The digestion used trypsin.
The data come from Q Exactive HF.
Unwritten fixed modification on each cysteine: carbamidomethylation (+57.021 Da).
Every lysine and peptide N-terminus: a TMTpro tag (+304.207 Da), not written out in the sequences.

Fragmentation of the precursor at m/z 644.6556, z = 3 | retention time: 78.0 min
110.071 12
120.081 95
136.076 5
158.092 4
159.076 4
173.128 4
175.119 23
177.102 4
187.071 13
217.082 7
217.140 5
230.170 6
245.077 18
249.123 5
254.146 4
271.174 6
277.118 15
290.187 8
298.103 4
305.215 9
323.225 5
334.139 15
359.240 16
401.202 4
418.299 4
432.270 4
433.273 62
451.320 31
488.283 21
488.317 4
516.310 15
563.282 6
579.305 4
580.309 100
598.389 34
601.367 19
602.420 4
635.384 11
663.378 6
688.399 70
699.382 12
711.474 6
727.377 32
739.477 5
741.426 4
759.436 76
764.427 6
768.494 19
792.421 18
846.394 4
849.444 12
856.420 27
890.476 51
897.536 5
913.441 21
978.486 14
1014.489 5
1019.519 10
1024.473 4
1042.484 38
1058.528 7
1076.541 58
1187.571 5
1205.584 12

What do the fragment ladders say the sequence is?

The precursor's neutral mass is 1930.945 Da, given m/z 644.6556 and charge 3+.

y-ion series, C-terminus onward, starting at 19.018 (water plus a proton):
y1 175.119: +156.101 = R
y3 359.240: +184.121 = a gap, perhaps A + L/I
y4 488.283: +129.043 = E
y5 601.367: +113.084 = L/I
y6 688.399: +87.032 = S
y7 759.436: +71.037 = A
y8 890.476: +131.040 = M
y9 1019.519: +129.043 = E
y10 1076.541: +57.022 = G
y11 1205.584: +129.043 = E
Spacing between the final y ion and MH+: 726.37 = unidentified residues

b ladder, read from the N-terminal end, beginning with a proton (1.007):
b1 433.273: +432.266 = Q with the terminal +304.21
b2 580.309: +147.036 = M(+15.99)
b3 727.377: +147.068 = F
b4 856.420: +129.043 = E
b5 913.441: +57.021 = G
b6 1042.484: +129.043 = E

That gives QM(ox)FEGEMASLE[184.121 Da]R; these steps do not settle the rest. L stands for leucine or isoleucine, which have the same mass.

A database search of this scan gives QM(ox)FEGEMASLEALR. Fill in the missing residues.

Gap 184.121 -> AL (184.121)
Whole peptide: calculated 1930.945 Da, measured 1930.945.

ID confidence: 99%
Fragment annotation: 120.08 = immonium F, 158.09 = y1-NH3+, 159.08 = int AS, 175.12 = y1+, 187.07 = int EG, 249.12 = int FE-CO, 271.17 = y2-NH3+, 277.12 = int FE, 305.22 = tag ion, 334.14 = int FEG, 359.24 = y3+, 401.20 = int ASLE, 433.27 = b1+, 488.28 = y4+, 516.31 = b2-CH4SO+, 563.28 = b2-NH3+, 580.31 = b2+, 601.37 = y5+, 663.38 = b3-CH4SO+, 688.40 = y6+, 699.38 = a3+, 727.38 = b3+, 741.43 = y7-H2O+, 759.44 = y7+, 792.42 = b4-CH4SO+, 849.44 = b5-CH4SO+, 856.42 = b4+, 890.48 = y8+, 913.44 = b5+, 978.49 = b6-CH4SO+, 1014.49 = a6+, 1019.52 = y9+, 1024.47 = b6-H2O+, 1042.48 = b6+, 1058.53 = y10-H2O+, 1076.54 = y10+, 1187.57 = y11-H2O+, 1205.58 = y11+